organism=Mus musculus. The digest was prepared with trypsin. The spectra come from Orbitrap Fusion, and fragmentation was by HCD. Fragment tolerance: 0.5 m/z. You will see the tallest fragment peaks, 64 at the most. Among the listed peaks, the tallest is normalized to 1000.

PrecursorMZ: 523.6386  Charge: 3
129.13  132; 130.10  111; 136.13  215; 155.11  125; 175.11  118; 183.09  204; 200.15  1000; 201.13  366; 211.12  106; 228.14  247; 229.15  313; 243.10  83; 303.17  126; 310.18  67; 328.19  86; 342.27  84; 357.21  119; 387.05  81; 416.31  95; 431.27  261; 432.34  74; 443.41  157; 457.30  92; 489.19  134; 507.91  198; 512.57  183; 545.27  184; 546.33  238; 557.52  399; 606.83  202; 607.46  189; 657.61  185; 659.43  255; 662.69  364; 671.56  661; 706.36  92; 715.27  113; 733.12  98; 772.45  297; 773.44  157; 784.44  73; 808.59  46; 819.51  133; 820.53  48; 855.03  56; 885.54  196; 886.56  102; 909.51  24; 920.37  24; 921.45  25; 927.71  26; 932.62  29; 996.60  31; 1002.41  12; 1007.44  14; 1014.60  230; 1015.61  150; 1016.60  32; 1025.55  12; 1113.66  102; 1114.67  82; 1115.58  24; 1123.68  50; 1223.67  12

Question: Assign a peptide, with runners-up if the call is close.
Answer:
1. NIEVVELLLDKGAR (prob. 0.99)

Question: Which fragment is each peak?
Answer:
ion	m/z
y1	175.11
a2	200.15
b2-NH3	211.12
b2	228.14
y3	303.17
b3	357.21
y7²⁺	387.05
y4	431.27
y4+i	432.34
y8²⁺	443.41
y9²⁺	507.91
b9²⁺	512.57
y5	546.33
y10²⁺	557.52
y11²⁺	606.83
y6	659.43
b12²⁺	662.69
y12²⁺	671.56
y7	772.45
y7+i	773.44
y8	885.54
y8+i	886.56
y9-H2O	996.60
y9	1014.60
y9+i	1015.61
y10	1113.66
y10+i	1114.67

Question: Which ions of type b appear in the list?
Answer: b2, b3, b9 and b12.

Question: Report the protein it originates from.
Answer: Kinase D-interacting substrate of 220 kDa (Kidins220, E9Q9B7), residues 347 to 360; the same sequence is also encoded elsewhere (other genes: 1).

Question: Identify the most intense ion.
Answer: m/z 200.15, ion a2, the first 2 residues (NI), charge 1+, minus CO.

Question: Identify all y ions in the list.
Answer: y1, y3, y4, y5, y6, y7, y8, y9, y10, y11 and y12.